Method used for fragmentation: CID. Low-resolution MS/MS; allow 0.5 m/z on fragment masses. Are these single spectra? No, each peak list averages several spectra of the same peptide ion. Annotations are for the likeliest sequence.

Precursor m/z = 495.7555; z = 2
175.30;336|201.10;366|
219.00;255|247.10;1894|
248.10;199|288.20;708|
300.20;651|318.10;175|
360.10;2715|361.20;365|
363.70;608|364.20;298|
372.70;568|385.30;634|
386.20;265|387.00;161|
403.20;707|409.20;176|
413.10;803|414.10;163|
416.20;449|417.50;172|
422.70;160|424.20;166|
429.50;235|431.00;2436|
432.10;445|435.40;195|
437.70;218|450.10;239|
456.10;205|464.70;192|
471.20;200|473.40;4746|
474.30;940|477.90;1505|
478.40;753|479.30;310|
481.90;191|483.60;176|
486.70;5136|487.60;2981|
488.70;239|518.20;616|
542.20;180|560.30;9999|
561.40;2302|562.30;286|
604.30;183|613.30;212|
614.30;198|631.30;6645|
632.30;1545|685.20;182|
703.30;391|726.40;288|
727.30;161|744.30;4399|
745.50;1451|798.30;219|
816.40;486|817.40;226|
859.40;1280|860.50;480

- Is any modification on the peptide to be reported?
  The answer is no.

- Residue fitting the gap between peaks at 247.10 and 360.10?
  Delta = 113.00; match: leucine or isoleucine (L/I) (residue mass 113.08).

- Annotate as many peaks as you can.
  219.00 [a2] | 247.10 [b2] | 288.20 [y2] | 360.10 [b3] | 361.20 [b3 M+1] | 372.70 [y7(2+)] | 403.20 [a4] | 413.10 [b4-18] | 414.10 [b4-18 M+1] | 416.20 [y3] | 473.40 [y4] | 474.30 [y4 M+1] | 486.70 [prec-18(2+)] | 518.20 [b5] | 560.30 [y5] | 561.40 [y5 M+1] | 613.30 [y6-18] | 631.30 [y6] | 632.30 [y6 M+1] | 703.30 [b7] | 726.40 [y7-18] | 744.30 [y7] | 798.30 [b8-18] | 816.40 [b8] | 817.40 [b8 M+1] | 859.40 [y8] | 860.50 [y8 M+1]

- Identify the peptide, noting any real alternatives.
  MDLASGQIR
Certainty: confident, 99%
Alternatives: none

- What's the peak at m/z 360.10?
  The ion observed at m/z 360.10 is b3. It represents the first 3 residues (MDL), charge 1+.

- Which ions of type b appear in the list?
  b2, b3, b5, b7 and b8.

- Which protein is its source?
  Tol-Pal system protein TolB (tolB, P0A855), residues 273 to 281.

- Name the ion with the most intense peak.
  That peak, m/z 560.30, is y5: the last 5 residues (SGQIR), charge 1+.